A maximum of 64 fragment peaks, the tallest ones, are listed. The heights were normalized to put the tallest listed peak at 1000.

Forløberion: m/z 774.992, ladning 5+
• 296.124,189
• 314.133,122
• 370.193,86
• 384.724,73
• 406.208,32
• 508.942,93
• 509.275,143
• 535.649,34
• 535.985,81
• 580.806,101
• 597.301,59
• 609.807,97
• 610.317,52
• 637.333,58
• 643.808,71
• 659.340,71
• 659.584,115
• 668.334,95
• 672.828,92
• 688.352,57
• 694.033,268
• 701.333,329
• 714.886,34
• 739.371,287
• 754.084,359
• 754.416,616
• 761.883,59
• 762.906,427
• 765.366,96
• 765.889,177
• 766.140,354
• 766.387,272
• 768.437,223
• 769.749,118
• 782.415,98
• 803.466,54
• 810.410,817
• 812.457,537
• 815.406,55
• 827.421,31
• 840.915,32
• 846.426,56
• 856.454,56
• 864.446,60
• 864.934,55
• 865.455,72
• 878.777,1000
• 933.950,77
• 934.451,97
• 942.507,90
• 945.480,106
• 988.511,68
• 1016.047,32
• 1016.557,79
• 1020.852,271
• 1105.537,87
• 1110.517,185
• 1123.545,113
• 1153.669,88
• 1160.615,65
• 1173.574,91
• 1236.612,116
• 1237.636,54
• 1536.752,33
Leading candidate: DRLPDAAAPESLPGQGRELGEGEPPAPAHWPPLSAGAR as its M+1 isotope
Match confidence: high, 90%
Competing matches: none in contention
Modifications: none | Share of listed intensity explained: 48% | Bonds covered: 12 of 37 | Protein match: Ankyrin repeat domain-containing protein SOWAHC (SOWAHC, Q53LP3) | Residues: 116-153 | Species: Homo sapiens | Neutral mass: 3869.924 Da (M+1 peak)
Assigned peaks:
ion	m/z
internal PES-H2O	296.124
internal PES	314.133
b7++	370.193
y8++	384.724
y15+++	508.942
y15+++ isotope	509.275
b5+	597.301
b12-H2O++	609.807
b6+	668.334
b7+	739.371
y15++	762.906
y8+	768.437
a8+	782.415
b8+	810.410
y16++	827.421
y25+++	846.426
y26+++	878.777
y28+++	945.480
y29+++	988.511
y30+++	1020.852
b11-H2O+	1105.537
b11+	1123.545
b23++	1173.574
b12+	1236.612

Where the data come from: Material from Homo sapiens was analysed. Sample details: strain: U2OS; treatment: hydroxyurea; time: 2 h; extract: His10-SUMO-2 conjugate purification (denaturing). Digestion enzyme: trypsin. For these spectra the fragmentation method was HCD.